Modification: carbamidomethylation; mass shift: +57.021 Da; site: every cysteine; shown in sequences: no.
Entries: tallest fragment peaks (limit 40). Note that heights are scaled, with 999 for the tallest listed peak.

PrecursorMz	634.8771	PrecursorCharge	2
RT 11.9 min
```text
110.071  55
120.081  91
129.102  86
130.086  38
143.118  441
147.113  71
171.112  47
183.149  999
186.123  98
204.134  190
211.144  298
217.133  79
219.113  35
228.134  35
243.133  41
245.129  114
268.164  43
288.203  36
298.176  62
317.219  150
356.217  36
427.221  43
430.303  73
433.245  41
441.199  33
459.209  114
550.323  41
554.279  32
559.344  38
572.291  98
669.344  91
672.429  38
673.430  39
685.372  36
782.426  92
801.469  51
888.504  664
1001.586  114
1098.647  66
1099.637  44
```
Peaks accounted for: y1 +K at 147.113, y2 +G at 204.134, y3 +I at 317.219, y4 +I at 430.303, y5 +E at 559.344, y6 +L at 672.429, y7 +E at 801.469, y8 +S at 888.504, y9 +I at 1001.586, y10 +P at 1098.647, b2 +GI at 171.112, b3 +P at 268.164, y1-18 at 129.102, y1-17 at 130.086, y2-18 at 186.123, a2 at 143.118, internal IP-28 at 183.149, internal IP at 211.144, internal EL at 243.133, internal PIS at 298.176, internal LEI at 356.217, internal PISE at 427.221, internal SELE at 459.209, internal PISELE at 669.344
Match: GIPISELEIIGK
Confidence in the match: very high
PTMs: none; Formula: C58H101N13O18; Share of listed intensity explained: 81%; Bonds covered: 10 of 11; From protein: DNA gyrase subunit B (gyrB, Q9ZLX3); Residues: 146-157; Taxon: Helicobacter pylori; Neutral mass: 1267.740 Da

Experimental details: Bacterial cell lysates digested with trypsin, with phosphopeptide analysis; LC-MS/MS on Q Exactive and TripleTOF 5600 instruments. Conditions of this sample: organism: Helicobacter pylori. Protein cleavage by trypsin.